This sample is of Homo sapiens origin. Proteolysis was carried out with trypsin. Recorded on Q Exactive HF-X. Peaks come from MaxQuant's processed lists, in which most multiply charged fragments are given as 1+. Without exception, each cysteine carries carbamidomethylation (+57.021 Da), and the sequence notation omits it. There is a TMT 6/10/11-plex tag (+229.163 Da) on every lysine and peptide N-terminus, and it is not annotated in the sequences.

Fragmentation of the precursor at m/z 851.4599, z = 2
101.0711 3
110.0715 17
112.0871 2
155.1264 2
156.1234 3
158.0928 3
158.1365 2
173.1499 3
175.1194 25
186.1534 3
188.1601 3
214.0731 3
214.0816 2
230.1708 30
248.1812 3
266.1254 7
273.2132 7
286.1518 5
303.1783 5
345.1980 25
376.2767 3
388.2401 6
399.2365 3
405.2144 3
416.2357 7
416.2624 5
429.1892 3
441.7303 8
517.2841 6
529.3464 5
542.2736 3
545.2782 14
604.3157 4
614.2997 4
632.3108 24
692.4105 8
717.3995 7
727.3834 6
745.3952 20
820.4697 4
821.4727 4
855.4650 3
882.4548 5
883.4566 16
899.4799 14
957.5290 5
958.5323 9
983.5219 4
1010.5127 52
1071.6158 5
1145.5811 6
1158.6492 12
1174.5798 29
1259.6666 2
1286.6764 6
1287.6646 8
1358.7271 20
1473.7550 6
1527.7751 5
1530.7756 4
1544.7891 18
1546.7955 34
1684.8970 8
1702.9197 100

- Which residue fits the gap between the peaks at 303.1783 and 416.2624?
  The observed gap, 113.0841, agrees with the residue mass of leucine or isoleucine (L/I), 113.0841.

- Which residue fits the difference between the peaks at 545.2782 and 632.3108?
  The difference is 87.0326, which corresponds to serine (S), residue mass 87.0320.

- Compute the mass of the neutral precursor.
  Mass (neutral) 1700.905 Da, computed as (m/z − 1.00728) × 2.

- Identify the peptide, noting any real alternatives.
  1) DAESIHQYLLQR | firm

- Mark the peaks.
  175.1194 = y1, 303.1783 = y2, 416.2624 = y3, 529.3464 = y4, 692.4105 = y5, 820.4697 = y6, 957.5290 = y7, 345.1980 = b1, 416.2357 = b2, 545.2782 = b3, 632.3108 = b4, 745.3952 = b5, 882.4548 = b6, 441.7303 = b6++, 1010.5127 = b7, 158.0928 = y1-NH3, 286.1518 = y2-NH3, 399.2365 = y3-NH3, 614.2997 = b4-H2O, 727.3834 = b5-H2O, 388.2401 = a2, 517.2841 = a3, 604.3157 = a4, 717.3995 = a5, 266.1254 = internal HQ, 405.2144 = internal QYL, 429.1892 = internal HQY, 542.2736 = internal IHQY, 101.0711 = imm(Q), 110.0715 = imm(H), 112.0871 = imm(R-NH3), 230.1708 = tag ion

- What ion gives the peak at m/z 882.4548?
  m/z 882.4548 is identified as b6, representing the first 6 residues (DAESIH), charge 1+.

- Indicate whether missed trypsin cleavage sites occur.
  Missed cleavages: none.

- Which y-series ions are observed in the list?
  y1, y2, y3, y4, y5, y6 and y7.

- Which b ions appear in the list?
  b1, b2, b3, b4, b5, b6 and b7.